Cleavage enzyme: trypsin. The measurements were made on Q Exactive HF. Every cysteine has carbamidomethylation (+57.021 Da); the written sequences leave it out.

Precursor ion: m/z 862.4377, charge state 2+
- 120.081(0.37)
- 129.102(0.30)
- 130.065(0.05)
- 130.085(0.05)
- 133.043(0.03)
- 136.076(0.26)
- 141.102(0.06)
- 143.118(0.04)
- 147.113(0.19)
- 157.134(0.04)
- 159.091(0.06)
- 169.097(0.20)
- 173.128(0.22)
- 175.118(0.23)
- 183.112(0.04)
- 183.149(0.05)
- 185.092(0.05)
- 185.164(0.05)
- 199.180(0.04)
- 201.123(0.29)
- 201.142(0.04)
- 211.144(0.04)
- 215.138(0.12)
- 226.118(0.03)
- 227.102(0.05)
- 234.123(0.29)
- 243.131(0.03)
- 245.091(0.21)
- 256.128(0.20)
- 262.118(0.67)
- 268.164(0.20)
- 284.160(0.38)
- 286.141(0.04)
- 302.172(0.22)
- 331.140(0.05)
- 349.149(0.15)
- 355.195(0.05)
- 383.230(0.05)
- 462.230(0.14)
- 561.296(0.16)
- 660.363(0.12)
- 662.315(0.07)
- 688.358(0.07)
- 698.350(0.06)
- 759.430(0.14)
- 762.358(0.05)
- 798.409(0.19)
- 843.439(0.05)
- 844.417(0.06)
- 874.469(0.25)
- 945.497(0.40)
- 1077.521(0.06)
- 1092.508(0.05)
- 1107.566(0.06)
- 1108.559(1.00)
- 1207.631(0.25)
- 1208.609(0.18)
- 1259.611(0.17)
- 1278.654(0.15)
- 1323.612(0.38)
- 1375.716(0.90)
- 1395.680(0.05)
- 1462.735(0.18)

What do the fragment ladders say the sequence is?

Converting the precursor at m/z 862.4377 (2+) to neutral mass gives 1722.861 Da.

y series, C-terminal end first, starting from the mass of water plus a proton (19.018):
y1 175.118: +156.100 = R
y? 462.230: +287.112 = possibly T + W
y? 561.296: +99.066 = V
y? 660.363: +99.067 = V
y? 759.430: +99.067 = V
y? 874.469: +115.039 = D
y? 945.497: +71.028 = A
y? 1108.559: +163.062 = Y
y? 1207.631: +99.072 = V
y? 1278.654: +71.023 = A
y? 1375.716: +97.062 = P
y? 1462.735: +87.019 = S
Gap between the last y ion and the whole peptide (MH+): 261.13 = an unassigned stretch

Beginning at a proton (1.007), read the b ions from the N-terminus:
b2 262.118: +261.111 = possibly F + N
b3 349.149: +87.031 = S

The steps fix <261.111>SPAVYADVVV<287.112>R, where a mass stands for residues that they leave open.

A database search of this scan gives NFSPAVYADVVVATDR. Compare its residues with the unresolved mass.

Gap 261.111 -> NF (261.111)
Gap 287.112 -> ATD (287.112)
Peptide mass: 1722.858 Da (calculated).

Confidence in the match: 0.99
Matched peaks:
175.118  y1 +R
462.230  y4 +ATD
561.296  y5 +V
660.363  y6 +V
759.430  y7 +V
874.469  y8 +D
945.497  y9 +A
1108.559  y10 +Y
1207.631  y11 +V
1278.654  y12 +A
1375.716  y13 +P
688.358  y13^2
1462.735  y14 +S
262.118  b2 +NF
349.149  b3 +S
245.091  b2-17
331.140  b3-18
762.358  b7-17
234.123  a2
141.102  internal PA-28
169.097  internal PA
185.092  internal SP
256.128  internal SPA
268.164  internal PAV
355.195  internal SPAV
120.081  imm F
136.076  imm Y